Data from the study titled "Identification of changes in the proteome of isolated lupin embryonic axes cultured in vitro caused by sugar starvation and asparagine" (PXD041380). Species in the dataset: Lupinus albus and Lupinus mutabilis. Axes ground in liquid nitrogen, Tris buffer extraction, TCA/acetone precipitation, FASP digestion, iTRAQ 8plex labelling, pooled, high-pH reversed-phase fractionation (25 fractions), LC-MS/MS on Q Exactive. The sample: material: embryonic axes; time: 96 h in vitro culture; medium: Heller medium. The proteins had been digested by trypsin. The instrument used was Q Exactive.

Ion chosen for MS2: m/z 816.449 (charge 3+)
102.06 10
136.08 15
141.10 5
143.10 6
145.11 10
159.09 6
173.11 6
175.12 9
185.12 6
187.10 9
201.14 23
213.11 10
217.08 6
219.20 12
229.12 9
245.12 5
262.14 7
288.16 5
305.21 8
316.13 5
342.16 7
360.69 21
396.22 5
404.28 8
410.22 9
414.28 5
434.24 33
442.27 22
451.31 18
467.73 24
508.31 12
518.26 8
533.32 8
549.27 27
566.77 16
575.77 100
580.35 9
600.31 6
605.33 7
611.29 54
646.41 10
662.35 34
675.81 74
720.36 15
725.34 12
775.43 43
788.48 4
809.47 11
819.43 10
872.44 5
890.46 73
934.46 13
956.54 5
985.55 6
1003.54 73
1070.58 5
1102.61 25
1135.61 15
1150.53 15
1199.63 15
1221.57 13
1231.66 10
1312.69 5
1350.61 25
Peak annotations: 1135.61 (y(7)) | 404.28 (b(1)) | 533.32 (b(2)) | 646.41 (b(3)) | 809.47 (b(4)) | 956.54 (b(5)) | 1070.58 (b(6)) | 1199.63 (b(7)) | 305.21 (tag ion)
Proposed peptide: (itraq8)-VEIYFNEIPDETIEK(itraq8) 90%
Chemical formula: C98[13C]14H175N23[15N]2O35
Calculated mass: 2446.3093 Da
Share of listed intensity explained: 8%
Backbone bonds with an ion: 8 of 14
Protein match: Putative inosine triphosphate pyrophosphatase (Lalb_Chr22g0354731, A0A6A4NG13)
Location: 166-180
Precursor neutral mass: 2446.325 Da
Residues the ladder does not order: P9-K15